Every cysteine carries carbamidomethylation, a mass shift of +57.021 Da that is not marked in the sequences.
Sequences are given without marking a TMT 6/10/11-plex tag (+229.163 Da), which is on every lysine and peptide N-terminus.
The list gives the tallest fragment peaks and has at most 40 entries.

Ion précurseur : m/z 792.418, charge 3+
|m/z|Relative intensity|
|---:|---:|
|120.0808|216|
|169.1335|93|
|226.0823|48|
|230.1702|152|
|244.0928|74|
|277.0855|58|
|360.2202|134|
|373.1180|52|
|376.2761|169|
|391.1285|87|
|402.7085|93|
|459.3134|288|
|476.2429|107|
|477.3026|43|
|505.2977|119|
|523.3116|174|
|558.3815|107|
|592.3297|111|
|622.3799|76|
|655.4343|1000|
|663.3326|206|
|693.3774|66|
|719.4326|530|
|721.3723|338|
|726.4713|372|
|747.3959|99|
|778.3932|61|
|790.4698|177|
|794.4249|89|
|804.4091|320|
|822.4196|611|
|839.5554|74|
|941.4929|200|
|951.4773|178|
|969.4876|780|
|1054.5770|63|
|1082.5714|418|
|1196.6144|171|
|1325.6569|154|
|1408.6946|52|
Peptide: AGFSETFLNEM[+15.9949]IAPVM[+15.9949]K
P(correct): 99%
Modifications: oxidation on M11 and oxidation on M16; Monoisotopic mass: 2374.2318 Da; Matched intensity: 92%; Bonds covered: 13 of 16; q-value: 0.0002; Protein: Prenylcysteine oxidase 1 (Pcyox1, Q9CQF9); Protein's organism: Mus musculus
Matched peaks: 376.2761 = y1, 523.3116 = y2, 622.3799 = y3, 719.4326 = y4, 360.2202 = y4++, 790.4698 = y5, 505.2977 = b3, 592.3297 = b4, 721.3723 = b5, 822.4196 = b6, 969.4876 = b7, 1082.5714 = b8, 1196.6144 = b9, 1325.6569 = b10, 459.3134 = y2-CH4SO, 558.3815 = y3-CH4SO, 655.4343 = y4-CH4SO, 726.4713 = y5-CH4SO, 839.5554 = y6-CH4SO, 804.4091 = b6-H2O, 951.4773 = b7-H2O, 1408.6946 = b11-CH4SO, 477.3026 = a3, 693.3774 = a5, 794.4249 = a6, 941.4929 = a7, 1054.5770 = a8, 226.0823 = int(NE-H2O), 244.0928 = int(NE), 277.0855 = int(EM[+15.9949]), 373.1180 = int(NEM[+15.9949]-H2O), 391.1285 = int(NEM[+15.9949]), 120.0808 = imm F, 230.1702 = whole tag

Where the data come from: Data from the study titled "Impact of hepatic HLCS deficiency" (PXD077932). Sample origin: Mus musculus. The peptides result from digestion with trypsin. Spectra were acquired by HCD fragmentation; the instrument was Orbitrap Fusion Lumos.